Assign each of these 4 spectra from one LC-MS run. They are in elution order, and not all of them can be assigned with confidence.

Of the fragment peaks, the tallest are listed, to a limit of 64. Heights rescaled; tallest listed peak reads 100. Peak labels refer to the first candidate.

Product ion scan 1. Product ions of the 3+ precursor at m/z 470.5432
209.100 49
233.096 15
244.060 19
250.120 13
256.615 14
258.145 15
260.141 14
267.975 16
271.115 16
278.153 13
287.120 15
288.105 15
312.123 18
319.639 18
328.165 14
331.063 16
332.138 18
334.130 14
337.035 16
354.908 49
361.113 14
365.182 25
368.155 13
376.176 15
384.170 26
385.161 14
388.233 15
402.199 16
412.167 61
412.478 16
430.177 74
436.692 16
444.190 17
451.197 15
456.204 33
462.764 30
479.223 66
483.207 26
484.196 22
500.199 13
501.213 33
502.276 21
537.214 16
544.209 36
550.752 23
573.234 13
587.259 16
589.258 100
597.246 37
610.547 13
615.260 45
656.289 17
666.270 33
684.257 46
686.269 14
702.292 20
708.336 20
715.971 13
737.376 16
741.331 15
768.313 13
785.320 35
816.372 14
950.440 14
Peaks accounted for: 278.153 is y2, 365.182 is y3, 479.223 is y4, 708.336 is y6, 430.177 is b3, 501.213 is b4, 615.260 is b6, 702.292 is b7, 550.752 is y11-NH3^2+, 412.167 is b3-H2O, 483.207 is b4-H2O, 597.246 is b6-H2O, 785.320 is b8-H2O, 587.259 is a6
Possible sequences:
#1 EYHAGGSTQNSMK, 0.99
Modified residues: none | Elemental formula: C57H88N18O22S | Precursor error: +2.6 ppm | Cleavages seen: 7 of 12 | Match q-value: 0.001

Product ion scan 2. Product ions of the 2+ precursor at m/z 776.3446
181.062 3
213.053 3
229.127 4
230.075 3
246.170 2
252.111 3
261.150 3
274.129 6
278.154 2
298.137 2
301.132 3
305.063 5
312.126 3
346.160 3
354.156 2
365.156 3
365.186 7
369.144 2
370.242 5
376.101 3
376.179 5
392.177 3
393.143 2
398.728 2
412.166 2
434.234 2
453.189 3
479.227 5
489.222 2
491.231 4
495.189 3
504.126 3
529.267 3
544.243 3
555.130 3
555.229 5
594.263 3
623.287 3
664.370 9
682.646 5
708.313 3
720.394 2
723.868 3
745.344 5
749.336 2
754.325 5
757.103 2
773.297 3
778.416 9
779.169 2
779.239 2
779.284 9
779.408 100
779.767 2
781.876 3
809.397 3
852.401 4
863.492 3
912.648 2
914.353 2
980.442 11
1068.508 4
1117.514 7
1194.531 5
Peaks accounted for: 278.154 is y2, 365.186 is y3, 479.227 is y4, 852.401 is y8, 980.442 is y10, 1117.514 is y11, 594.263 is b11^2+
Possible sequences:
#1 [Carbamyl]-VEYHAGGSTQNSMK, 0.40
#2 other, 0.60

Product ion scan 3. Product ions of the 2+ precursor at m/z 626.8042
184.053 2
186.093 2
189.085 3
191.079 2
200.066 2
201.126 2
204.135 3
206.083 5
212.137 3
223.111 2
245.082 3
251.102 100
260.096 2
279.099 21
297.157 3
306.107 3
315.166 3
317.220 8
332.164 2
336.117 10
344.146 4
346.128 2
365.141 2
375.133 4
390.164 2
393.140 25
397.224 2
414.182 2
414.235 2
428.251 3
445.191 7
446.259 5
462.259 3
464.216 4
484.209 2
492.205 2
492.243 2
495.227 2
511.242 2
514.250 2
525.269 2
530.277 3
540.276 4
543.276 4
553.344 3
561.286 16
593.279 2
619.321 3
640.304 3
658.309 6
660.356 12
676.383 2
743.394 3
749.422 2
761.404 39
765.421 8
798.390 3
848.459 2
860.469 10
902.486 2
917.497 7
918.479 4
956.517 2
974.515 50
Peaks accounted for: 204.135 is y2, 317.220 is y3, 446.259 is y4, 561.286 is y5, 660.356 is y6, 761.404 is y7, 860.469 is y8, 917.497 is y9, 974.515 is y10, 279.099 is b2, 336.117 is b3, 393.140 is b4, 492.205 is b5, 428.251 is y4-H2O, 543.276 is y5-H2O, 743.394 is y7-H2O, 956.517 is y10-H2O, 375.133 is b4-H2O, 251.102 is a2, 464.216 is a5, 315.166 is int. GGVT, 344.146 is int. VDE, 445.191 is int. TVDE
Possible sequences:
#1 DYGGVTVDELGK, 0.99
Modified residues: none | Elemental formula: C54H85N13O21 | Precursor error: -3.5 ppm | Cleavages seen: 9 of 11 | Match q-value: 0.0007

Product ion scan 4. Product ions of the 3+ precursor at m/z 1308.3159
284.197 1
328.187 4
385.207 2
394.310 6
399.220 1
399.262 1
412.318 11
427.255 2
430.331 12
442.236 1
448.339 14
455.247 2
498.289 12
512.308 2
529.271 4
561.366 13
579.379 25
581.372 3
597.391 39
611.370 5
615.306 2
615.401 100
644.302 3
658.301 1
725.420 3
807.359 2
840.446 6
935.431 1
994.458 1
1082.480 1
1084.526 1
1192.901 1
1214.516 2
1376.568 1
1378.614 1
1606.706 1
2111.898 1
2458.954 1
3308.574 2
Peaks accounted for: 328.187 is b3, 427.255 is b4, 498.289 is b5, 611.370 is b6, 725.420 is b7, 840.446 is b8, 399.262 is a4
Possible sequences:
#1 VDIVAINDPFIDLNYMVYMLQYDSTHGKFNGTVK selected as M+2, 0.45
#2 VDIVAINDPFIDLNYMVYMLQYDSTHGKFN[Deamidated]GTVK selected as M+1, 0.10
#3 other, 0.45

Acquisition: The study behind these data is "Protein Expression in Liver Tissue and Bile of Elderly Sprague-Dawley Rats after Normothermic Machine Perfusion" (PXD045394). The sample is from Rattus norvegicus. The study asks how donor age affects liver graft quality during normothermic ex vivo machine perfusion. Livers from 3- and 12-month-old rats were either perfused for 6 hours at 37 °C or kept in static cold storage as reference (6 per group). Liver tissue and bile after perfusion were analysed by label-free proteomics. The sample: strain: Sprague-Dawley; material: liver tissue. The protease used was trypsin. Acquisition instrument: impact II.